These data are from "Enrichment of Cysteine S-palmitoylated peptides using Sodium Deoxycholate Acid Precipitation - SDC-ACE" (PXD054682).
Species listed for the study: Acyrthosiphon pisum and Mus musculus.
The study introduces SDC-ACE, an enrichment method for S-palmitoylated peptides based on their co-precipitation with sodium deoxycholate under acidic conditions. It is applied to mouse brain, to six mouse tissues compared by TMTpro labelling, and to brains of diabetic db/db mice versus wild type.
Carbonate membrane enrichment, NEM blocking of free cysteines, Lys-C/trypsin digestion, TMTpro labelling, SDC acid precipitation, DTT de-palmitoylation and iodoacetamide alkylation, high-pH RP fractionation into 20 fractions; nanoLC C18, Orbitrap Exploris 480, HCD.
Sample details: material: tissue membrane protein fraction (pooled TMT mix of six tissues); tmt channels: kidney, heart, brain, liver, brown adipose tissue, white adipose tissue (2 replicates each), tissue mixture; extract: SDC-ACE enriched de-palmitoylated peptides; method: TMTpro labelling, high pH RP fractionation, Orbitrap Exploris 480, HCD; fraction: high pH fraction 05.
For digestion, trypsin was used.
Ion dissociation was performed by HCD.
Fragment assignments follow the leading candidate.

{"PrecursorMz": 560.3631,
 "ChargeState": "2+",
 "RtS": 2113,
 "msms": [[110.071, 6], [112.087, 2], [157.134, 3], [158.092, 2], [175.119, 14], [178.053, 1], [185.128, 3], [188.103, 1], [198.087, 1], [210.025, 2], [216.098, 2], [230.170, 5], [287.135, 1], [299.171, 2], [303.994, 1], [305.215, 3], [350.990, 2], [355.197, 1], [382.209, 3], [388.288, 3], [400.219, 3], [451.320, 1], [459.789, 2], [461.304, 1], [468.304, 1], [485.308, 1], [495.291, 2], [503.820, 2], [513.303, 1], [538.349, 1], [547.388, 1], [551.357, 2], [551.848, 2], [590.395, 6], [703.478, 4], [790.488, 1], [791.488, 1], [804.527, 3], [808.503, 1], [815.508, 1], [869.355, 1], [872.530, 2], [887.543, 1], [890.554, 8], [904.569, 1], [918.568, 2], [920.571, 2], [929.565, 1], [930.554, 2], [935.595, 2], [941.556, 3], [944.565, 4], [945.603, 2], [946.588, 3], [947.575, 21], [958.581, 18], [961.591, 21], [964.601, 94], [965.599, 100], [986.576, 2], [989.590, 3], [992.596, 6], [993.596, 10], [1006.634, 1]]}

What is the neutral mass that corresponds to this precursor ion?
1118.712 Da = 2 × (m/z − 1.00728).

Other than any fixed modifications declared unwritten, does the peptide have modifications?
Reportable modification: yes; a TMTpro tag on K6.

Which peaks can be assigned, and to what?
175.12 y1 | 935.60 y5 | 468.30 y5(2+) | 1006.63 y6 | 503.82 y6(2+) | 185.13 b2 | 299.17 b3 | 400.22 b4 | 513.30 b5 | 945.60 b6 | 158.09 y1-NH3 | 590.40 y2-NH3 | 703.48 y3-NH3 | 804.53 y4-NH3 | 918.57 y5-NH3 | 459.79 y5-NH3(2+) | 382.21 b4-H2O | 495.29 b5-H2O | 157.13 a2 | 485.31 a5 | 551.36 parent-H2O(2+) | 551.85 parent-NH3(2+) | 112.09 imm R-NH3 | 305.22 whole tag

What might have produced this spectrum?
1. LANTLK[TMTpro]R [99%]

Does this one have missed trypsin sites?
1 altogether: after K6.

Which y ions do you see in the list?
y1, y5 and y6.